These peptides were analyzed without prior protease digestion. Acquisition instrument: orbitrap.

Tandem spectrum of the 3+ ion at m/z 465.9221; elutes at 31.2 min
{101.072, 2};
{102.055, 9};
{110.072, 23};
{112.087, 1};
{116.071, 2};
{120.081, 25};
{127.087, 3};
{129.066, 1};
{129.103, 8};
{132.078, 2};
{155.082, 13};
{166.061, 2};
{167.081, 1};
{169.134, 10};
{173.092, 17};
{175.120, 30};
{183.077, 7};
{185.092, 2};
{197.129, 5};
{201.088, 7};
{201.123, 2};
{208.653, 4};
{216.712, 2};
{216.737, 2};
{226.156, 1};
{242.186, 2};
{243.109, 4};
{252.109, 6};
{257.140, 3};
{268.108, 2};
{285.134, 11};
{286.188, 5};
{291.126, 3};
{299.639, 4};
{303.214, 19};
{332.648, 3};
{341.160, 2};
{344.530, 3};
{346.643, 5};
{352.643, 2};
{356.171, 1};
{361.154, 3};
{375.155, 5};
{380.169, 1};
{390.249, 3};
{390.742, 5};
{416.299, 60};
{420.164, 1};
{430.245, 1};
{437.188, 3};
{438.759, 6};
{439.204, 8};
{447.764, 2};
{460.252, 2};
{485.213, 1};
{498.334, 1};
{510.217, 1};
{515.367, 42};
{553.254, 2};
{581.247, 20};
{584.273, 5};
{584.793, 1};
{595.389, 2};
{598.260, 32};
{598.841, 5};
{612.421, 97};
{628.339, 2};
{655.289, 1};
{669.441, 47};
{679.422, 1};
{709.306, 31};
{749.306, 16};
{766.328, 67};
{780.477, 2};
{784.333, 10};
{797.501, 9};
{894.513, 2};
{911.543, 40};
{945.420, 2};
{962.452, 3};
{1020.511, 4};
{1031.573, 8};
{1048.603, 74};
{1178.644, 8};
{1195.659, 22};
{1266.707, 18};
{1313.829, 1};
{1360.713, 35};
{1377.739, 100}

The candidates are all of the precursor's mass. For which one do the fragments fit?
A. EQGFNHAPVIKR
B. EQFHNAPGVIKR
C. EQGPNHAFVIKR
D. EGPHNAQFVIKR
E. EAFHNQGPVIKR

E, namely EAFHNQGPVIKR.

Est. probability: 99%
Assignments:
612.42,y5
1048.60,y9
766.33,b7-H2O
416.30,y3
669.44,y6
515.37,y4
911.54,y8
709.31,b6-H2O
175.12,y1
120.08,immonium F
110.07,immonium H
1195.66,y10
581.25,b5-H2O
303.21,y2
1266.71,y11
173.09,a2
155.08,internal-GP
285.13,internal-FH
169.13,internal-PV-CO
784.33,b7
797.50,y7
102.06,a1
1178.64,y10-NH3
1031.57,y9-NH3
201.09,b2
183.08,b2-H2O
252.11,internal-HN
390.74,y7-NH3++
286.19,y2-NH3
197.13,internal-PV
243.11,b4++
208.65,y3++
127.09,internal-GP-CO
291.13,b5-H2O++
257.14,internal-FH-CO
962.45,b9-H2O
437.19,internal-HNQG
780.48,y7-NH3
894.51,y8-NH3
595.39,y5-NH3
242.19,internal-IK
101.07,immonium Q
460.25,parent-NH3+++
447.76,y8-NH3++
112.09,immonium R-NH3
356.17,internal-AFH
485.21,b4
498.33,y4-NH3
380.17,internal-HNQ